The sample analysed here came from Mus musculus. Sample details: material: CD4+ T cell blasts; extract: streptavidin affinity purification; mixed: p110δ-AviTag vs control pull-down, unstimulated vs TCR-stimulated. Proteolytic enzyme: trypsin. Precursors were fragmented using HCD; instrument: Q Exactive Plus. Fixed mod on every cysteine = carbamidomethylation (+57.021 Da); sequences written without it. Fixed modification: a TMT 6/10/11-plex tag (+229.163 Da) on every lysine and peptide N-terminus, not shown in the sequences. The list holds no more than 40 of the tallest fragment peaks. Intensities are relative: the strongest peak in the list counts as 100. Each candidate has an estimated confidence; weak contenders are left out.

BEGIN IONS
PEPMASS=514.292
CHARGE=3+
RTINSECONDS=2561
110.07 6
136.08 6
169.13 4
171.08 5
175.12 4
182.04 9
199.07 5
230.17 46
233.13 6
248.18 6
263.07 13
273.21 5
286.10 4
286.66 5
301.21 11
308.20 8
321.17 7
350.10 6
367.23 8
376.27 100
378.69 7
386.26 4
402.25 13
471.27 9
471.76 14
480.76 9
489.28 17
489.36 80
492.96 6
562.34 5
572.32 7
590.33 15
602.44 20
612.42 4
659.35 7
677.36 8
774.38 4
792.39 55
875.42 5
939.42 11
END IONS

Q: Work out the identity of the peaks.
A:
- 376.27: y(1) +K
- 489.36: y(2) +L
- 602.44: y(3) +L
- 301.21: b(1) +A
- 402.25: b(2) +T
- 489.28: b(3) +S
- 590.33: b(4) +T
- 677.36: b(5) +S
- 792.39: b(6) +D
- 939.42: b(7) +M[Oxidation]
- 471.27: b(3)-H2O
- 572.32: b(4)-H2O
- 659.35: b(5)-H2O
- 774.38: b(6)-H2O
- 875.42: b(7)-CH4SO
- 273.21: a(1)
- 562.34: a(4)
- 492.96: prec-CH4SO 3+
- 263.07: int DM[Oxidation]
- 350.10: int SDM[Oxidation]
- 230.17: intact tag

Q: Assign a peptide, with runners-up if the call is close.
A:
  ATSTSDM[Oxidation]LLK | 99%

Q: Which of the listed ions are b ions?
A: b1, b2, b3, b4, b5, b6 and b7.

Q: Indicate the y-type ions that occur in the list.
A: y1, y2 and y3.